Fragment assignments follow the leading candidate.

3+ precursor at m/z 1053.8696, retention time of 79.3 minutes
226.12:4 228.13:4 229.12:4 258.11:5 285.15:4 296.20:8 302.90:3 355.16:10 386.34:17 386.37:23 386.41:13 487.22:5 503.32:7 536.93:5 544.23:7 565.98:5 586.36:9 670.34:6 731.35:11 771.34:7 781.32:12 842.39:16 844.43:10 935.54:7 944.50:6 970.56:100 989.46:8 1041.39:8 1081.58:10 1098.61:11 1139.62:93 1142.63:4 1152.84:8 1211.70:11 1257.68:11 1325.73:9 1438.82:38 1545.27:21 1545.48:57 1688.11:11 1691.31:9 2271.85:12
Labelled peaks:
- 970.56: y(9)
- 1438.82: y(13)
- 781.32: b(7)
- 1211.70: y(11)
- 1098.61: y(10)
- 1081.58: y(10)-NH3
- 355.16: internal PQE
- 1325.73: y(12)
- 544.23: internal PETTD
- 503.32: y(5)
- 487.22: b(5)
- 285.15: internal VNA
Interpretation: SDVNAM[Oxidation]FPETTDLNAVLNLQPQELSAVVK (probable, 90%)
Modified residues: oxidation on M6
Mass error: +2.0 ppm
Intensity explained: 35%
Residues the ladder does not order: S1-A5, M6-F7, P8-V16, P21-L24, S25-K29

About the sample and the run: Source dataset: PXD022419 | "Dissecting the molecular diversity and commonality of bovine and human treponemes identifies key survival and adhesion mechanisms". Digestion was done with trypsin. Mass spectrometer used: Q Exactive.